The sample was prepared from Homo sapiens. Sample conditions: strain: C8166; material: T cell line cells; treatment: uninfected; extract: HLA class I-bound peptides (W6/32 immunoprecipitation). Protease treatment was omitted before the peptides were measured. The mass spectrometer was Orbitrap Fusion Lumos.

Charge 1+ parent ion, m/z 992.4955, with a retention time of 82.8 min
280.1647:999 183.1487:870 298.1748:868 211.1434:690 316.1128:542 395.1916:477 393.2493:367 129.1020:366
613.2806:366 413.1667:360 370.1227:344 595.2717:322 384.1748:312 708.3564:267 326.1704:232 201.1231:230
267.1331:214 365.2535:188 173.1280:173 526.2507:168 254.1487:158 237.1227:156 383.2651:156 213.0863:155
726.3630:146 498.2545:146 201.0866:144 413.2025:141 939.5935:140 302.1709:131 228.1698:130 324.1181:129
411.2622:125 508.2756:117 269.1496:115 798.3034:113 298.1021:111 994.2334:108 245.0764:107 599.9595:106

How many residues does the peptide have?
Number of residues: 9.

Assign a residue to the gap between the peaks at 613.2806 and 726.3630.
Subtraction gives 113.0824, which matches the residue mass of leucine or isoleucine (L/I) (113.0841).

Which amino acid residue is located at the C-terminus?
F (phenylalanine).

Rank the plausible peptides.
AEDPLSITF (confidence 0.99)

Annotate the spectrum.
280.1647 -> int. PLS-H2O; 298.1748 -> int. PLS; 316.1128 -> b3+; 613.2806 -> b6+; 413.1667 -> b4+; 595.2717 -> b6-H2O+; 708.3564 -> b7-H2O+; 326.1704 -> int. DPL; 267.1331 -> y2+; 526.2507 -> b5+; 726.3630 -> b7+; 498.2545 -> a5+; 201.0866 -> b2+; 413.2025 -> int. DPLS; 302.1709 -> int. SIT; 411.2622 -> int. PLSI

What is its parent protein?
Receptor-type tyrosine-protein phosphatase kappa (PTPRK, Q15262), residues 813 to 821.

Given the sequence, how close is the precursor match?
Since the calculated m/z is 992.4935, the error works out to +2.0 ppm.